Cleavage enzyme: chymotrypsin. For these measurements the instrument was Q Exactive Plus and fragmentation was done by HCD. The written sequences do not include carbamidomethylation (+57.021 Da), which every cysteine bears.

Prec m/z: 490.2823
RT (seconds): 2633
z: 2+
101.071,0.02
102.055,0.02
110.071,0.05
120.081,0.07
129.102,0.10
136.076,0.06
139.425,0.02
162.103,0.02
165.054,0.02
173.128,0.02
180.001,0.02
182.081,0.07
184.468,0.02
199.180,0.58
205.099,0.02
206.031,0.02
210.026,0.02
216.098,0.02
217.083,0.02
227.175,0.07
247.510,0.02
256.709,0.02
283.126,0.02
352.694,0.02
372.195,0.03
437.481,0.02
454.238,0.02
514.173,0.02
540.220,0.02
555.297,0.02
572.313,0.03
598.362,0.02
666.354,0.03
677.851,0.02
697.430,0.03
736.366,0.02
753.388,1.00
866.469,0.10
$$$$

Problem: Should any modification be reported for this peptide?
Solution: No, nothing to report.

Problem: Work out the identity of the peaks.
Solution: immonium Q at 101.071 | immonium Y at 136.076 | y1 at 182.081 | a2 at 199.180 | internal SQ at 216.098 | b2 at 227.175 | y2 at 283.126 | internal SQR at 372.195 | b5 at 598.362 | y5 at 666.354 | b6 at 697.430 | y6-NH3 at 736.366 | y6 at 753.388 | y7 at 866.469

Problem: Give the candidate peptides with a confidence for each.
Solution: LISQRVTY - 99%

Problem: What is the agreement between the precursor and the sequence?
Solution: Referenced to the computed m/z of 490.2822, the error is +0.2 ppm.

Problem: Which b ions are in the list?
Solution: b2, b5 and b6.

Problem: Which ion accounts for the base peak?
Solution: The peak at m/z 753.388 is y6: the last 6 residues (SQRVTY), charge 1+.